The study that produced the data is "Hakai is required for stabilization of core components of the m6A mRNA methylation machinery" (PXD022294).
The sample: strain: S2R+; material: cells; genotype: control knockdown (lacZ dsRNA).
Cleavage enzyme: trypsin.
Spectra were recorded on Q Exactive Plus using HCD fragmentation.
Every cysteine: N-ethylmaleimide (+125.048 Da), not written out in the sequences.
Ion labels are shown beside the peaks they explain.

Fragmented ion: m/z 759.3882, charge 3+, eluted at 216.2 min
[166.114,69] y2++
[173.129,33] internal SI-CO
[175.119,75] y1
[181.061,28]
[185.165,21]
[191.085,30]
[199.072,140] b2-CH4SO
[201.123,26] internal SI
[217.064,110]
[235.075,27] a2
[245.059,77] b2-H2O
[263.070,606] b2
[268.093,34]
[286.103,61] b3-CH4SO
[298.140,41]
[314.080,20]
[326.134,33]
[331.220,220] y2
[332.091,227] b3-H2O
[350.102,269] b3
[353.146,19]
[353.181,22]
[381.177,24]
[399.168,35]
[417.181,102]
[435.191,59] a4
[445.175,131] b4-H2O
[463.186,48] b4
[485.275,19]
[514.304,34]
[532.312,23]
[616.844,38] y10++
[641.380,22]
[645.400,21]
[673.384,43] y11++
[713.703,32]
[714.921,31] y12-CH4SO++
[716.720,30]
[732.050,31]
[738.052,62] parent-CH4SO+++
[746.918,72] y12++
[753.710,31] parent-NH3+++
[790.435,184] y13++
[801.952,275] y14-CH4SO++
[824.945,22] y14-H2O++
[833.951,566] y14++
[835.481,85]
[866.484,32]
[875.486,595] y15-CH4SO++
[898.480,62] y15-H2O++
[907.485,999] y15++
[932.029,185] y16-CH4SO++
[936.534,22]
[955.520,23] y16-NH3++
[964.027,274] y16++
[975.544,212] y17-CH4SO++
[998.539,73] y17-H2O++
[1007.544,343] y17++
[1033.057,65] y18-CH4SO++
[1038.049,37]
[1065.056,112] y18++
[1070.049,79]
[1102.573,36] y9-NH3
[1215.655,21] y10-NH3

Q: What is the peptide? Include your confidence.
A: M[Oxidation]DSIFSSFLLNSLM[Oxidation]VLDRR
Conf.: 0.99

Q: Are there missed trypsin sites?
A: 1; cleavage was missed after R18.

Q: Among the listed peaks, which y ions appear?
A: y1, y2, y10, y11, y12, y13, y14, y15, y16, y17 and y18.

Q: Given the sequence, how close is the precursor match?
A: Compared with the calculated m/z (759.3853), the error amounts to +3.8 ppm.

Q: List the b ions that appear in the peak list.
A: b2, b3 and b4.